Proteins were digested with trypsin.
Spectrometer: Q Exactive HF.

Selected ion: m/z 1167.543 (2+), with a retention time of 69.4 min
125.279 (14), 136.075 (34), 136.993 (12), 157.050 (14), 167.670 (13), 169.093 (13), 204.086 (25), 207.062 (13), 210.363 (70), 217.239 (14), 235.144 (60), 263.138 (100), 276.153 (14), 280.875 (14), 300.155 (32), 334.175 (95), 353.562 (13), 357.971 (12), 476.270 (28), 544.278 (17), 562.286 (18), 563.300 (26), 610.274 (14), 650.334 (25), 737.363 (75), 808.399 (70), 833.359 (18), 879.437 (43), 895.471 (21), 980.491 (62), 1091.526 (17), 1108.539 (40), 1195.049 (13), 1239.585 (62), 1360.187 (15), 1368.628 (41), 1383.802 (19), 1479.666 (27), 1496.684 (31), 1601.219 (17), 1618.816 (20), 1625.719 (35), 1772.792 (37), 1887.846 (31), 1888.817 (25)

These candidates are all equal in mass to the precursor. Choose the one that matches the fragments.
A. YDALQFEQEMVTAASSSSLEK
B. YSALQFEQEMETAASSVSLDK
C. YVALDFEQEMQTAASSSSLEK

C fits best. How many b and y ions match? 8 for A, 0 for B and 17 for C.

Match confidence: 0.99
Explained peaks:
mz,ion
263.138,b2
334.175,b3
737.363,y7
808.399,y8
1239.585,y12
980.491,y10
235.144,a2
879.437,y9
1368.628,y13
1108.539,y11
1772.792,y16
1625.719,y15
136.075,imm(Y)
300.155,int. ALD
1496.684,y14
476.270,y4
1479.666,y14-NH3
563.300,y5
650.334,y6
562.286,b5
544.278,b5-H2O
1091.526,y11-NH3
276.153,y2